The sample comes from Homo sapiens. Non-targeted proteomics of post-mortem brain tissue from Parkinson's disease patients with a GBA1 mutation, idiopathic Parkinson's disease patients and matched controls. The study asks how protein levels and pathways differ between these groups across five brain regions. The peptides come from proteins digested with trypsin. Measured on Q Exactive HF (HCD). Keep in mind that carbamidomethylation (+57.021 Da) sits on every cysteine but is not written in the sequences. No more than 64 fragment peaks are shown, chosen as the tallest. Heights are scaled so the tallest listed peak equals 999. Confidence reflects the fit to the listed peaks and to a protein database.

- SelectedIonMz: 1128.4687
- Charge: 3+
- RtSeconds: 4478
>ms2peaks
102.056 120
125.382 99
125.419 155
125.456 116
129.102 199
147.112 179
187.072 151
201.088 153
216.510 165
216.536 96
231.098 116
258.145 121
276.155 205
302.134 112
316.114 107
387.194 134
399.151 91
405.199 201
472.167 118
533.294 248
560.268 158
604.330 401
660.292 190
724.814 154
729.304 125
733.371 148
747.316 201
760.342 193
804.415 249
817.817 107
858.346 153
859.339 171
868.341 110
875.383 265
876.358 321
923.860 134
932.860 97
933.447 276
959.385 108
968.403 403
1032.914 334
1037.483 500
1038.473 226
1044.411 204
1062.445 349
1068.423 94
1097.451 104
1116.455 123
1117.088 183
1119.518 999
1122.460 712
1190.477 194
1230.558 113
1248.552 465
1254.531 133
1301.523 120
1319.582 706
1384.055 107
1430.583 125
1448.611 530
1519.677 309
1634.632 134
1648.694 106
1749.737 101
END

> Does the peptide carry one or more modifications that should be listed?
Nope.

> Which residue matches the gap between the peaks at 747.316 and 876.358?
Delta = 129.042; match: glutamate (E) (residue mass 129.043).

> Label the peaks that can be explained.
y1 +K (147.112), y2 +E (276.155), y3 +E (405.199), y4 +K (533.294), y5 +A (604.330), y6 +E (733.371), y7 +A (804.415), y8 +E (933.447), y10 +GE (1119.518), y10(2+) (560.268), y11 +E (1248.552), y12 +A (1319.582), y12(2+) (660.292), y13 +E (1448.611), y13(2+) (724.814), y14 +A (1519.677), y14(2+) (760.342), y15 +E (1648.694), y16 +T (1749.737), y16(2+) (875.383), y18(2+) +GE (968.403), y20(2+) +EE (1097.451), y23(2+) +GEQ (1254.531), b2 +EG (187.072), b7 (747.316), b8 +E (876.358), b11 +GEQ (1190.477), b15 (1634.632), b15(2+) (817.817), b16(2+) +T (868.341), b17(2+) +E (932.860), b19(2+) +AE (1032.914), b20(2+) +A (1068.423), y1-H2O (129.102), y2-H2O (258.145), y3-H2O (387.194), y11-H2O (1230.558), b5-H2O (472.167), b7-H2O (729.304), b8-H2O (858.346), b8-NH3 (859.339), b10-H2O (1044.411), b12-H2O (1301.523), b17-H2O(2+) (923.860), b18-H2O(2+) (959.385), a1 (102.056), precursor-H2O(3+) (1122.460), int(EA) (201.088), int(ET) (231.098), int(TEA) (302.134), int(EEG) (316.114)

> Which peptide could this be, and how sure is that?
EGSSEKEEGEQEEGETEAEAEGEEAEAKEEK
Chance of being right: 0.99
Also possible: n/a

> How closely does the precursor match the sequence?
The expected m/z is 1128.4678, making the error +0.8 ppm.

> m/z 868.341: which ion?
m/z 868.341 represents b16(2+), namely the first 16 residues (EGSSEKEEGEQEEGET), charge 2+.

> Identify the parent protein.
Neurofilament medium polypeptide (NEFM, P07197), residues 556 to 586.

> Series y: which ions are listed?
y1, y2, y3, y4, y5, y6, y7, y8, y10, y11, y12, y13, y14, y15, y16, y18, y20 and y23.